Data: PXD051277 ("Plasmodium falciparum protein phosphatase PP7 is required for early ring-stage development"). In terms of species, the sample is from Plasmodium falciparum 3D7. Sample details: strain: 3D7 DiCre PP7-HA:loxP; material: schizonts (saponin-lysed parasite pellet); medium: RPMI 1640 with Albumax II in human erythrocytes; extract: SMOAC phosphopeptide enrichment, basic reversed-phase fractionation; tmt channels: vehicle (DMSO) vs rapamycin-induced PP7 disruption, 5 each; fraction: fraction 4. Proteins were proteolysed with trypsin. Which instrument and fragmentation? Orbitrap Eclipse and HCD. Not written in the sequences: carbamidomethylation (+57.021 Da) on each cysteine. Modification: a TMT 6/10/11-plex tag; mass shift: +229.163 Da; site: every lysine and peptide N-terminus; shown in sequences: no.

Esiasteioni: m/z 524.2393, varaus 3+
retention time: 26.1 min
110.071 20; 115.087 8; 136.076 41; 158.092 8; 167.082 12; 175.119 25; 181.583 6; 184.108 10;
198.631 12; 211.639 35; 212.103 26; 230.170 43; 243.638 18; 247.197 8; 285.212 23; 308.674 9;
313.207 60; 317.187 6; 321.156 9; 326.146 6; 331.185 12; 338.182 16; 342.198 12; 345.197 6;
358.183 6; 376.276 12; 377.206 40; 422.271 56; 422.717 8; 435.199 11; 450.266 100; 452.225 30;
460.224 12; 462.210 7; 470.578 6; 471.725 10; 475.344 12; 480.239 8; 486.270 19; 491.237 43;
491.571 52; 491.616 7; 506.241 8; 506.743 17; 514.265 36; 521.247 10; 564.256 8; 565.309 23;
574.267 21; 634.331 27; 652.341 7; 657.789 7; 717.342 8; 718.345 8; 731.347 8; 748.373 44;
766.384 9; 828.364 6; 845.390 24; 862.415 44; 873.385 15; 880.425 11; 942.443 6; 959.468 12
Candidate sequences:
  M[+15.9949]HPNNS[+79.9663]INYR: 99%
Calculated monoisotopic mass: 1569.6962 Da | Precursor mass error: -0.1 ppm | Bonds covered: 6 of 9 | Protein: RNA-binding protein, putative (PF3D7_0605100, C6KSP9) | Protein's organism: Plasmodium falciparum | Order not shown by the fragments: P3-S6
Fragment matches:
110.071: imm. H
136.076: imm. Y
158.092: y1-17
175.119: y1
230.170: cleaved tag
321.156: y2-17
326.146: PNN internal
338.182: y2
377.206: b1
435.199: y3-17
450.266: b2-64
452.225: y3
480.239: y8-98(2+)
486.270: a2
514.265: b2
565.309: y4
634.331: y5-98
748.373: y6-98
862.415: y7-98
959.468: y8-98